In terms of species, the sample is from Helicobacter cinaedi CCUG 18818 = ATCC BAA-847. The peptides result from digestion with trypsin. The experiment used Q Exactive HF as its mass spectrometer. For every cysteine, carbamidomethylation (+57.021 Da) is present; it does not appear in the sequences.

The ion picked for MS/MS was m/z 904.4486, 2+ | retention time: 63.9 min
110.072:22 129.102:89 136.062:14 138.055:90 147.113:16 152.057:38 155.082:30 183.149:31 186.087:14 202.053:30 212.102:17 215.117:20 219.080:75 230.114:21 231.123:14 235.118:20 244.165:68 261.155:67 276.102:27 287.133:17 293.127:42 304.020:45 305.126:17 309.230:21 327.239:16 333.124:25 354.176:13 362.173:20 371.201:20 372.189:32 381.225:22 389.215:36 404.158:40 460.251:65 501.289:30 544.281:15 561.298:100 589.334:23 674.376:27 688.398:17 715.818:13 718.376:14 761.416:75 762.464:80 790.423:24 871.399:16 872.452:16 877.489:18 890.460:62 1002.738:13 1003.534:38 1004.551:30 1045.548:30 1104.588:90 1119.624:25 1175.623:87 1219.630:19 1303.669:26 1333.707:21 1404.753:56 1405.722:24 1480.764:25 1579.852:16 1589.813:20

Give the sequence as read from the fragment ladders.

The 2+ precursor ion, m/z 904.4486, has neutral mass 1806.883 Da.

y ladder as read from the C-terminus, with water plus a proton (19.018) as the base:
y1 147.113: +128.095 = K
y2 261.155: +114.042 = N
y3 389.215: +128.060 = Q
y4 460.251: +71.036 = A
y5 561.298: +101.047 = T
y6 674.376: +113.078 = L/I
y7 761.416: +87.040 = S
y8 890.460: +129.044 = E
y9 1003.534: +113.074 = L/I
y10 1104.588: +101.054 = T
y11 1175.623: +71.035 = A
y? 1589.813: +414.190 = a gap that this step does not resolve
From the last y ion to the whole peptide (MH+): 218.08 = a gap that may be A + M(+15.99), or M + S (this step gives no order)

The b series is read from the N-terminus and starts from a proton (1.007):
b2 219.080: +218.073 = a gap that may be A + M(+15.99), or M + S (this step gives no order)
b3 276.102: +57.022 = G
b4 404.158: +128.056 = Q

The complement of y 1175.623 lies 229.12 from b 404.158: a gap that may be Q + T (this step gives no order)

From these steps alone: (218.073 Da)GQ(229.12 Da)ATLESLTAQNK. Each L may be isoleucine.

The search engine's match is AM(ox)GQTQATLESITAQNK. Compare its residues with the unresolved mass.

218.073 = AM(ox) (calculated 218.073)
229.12 = TQ (calculated 229.106)
Its calculated mass is 1806.878 Da, and the precursor gives 1806.883.

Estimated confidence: secure
Fragment ions: 561.30 = y5; 1104.59 = y10; 129.10 = y1-H2O; 1175.62 = y11; 761.42 = y7; 219.08 = b2; 261.16 = y2; 460.25 = y4; 890.46 = y8; 404.16 = b4; 1003.53 = y9; 389.22 = y3; 372.19 = y3-NH3; 155.08 = b2-CH4SO; 276.10 = b3; 674.38 = y6; 333.12 = M(ox)GQ internal; 230.11 = QT internal; 1589.81 = y15; 371.20 = y3-H2O; 287.13 = GQT internal; 212.10 = b3-CH4SO; 147.11 = y1; 872.45 = y8-H2O; 186.09 = GQ internal